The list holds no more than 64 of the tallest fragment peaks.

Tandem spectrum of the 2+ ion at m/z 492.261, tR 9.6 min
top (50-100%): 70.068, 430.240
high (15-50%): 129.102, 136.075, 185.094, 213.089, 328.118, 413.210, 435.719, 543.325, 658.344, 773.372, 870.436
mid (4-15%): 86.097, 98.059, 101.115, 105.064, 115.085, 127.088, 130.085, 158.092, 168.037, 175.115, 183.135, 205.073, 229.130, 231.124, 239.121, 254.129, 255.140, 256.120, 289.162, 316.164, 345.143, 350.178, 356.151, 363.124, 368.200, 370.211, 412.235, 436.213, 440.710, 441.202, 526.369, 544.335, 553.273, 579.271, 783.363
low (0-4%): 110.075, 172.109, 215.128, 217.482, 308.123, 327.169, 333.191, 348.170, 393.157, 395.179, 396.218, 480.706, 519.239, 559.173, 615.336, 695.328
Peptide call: IPDDIPGTR (prob. 99%)
Molecular formula: C42H70N12O15 | Monoisotopic mass: 982.5084 Da | Bonds covered: 7 of 8 | Order not shown by the fragments: G7-T8
Fragment ions: 175.115: y1; 333.191: y3; 430.240: y4; 543.325: y5; 658.344: y6; 773.372: y7; 870.436: y8; 435.719: y8²⁺; 441.202: b4; 158.092: y1-NH3; 316.164: y3-NH3; 412.235: y4-H2O; 413.210: y4-NH3; 185.094: internal PD-CO; 213.089: internal PD; 328.118: internal PDD; 70.068: immonium P; 86.097: immonium L/I; 436.213: y8²⁺+i; 544.335: y5+i

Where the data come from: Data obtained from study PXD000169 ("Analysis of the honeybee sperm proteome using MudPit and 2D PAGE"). The biological source of the sample is Apis mellifera. Recorded for this sample: material: sperm; time: adult male, 2-3 weeks after emergence; method: MudPIT, strong cation exchange then C18, Agilent QTOF. Proteins were cut into peptides with trypsin.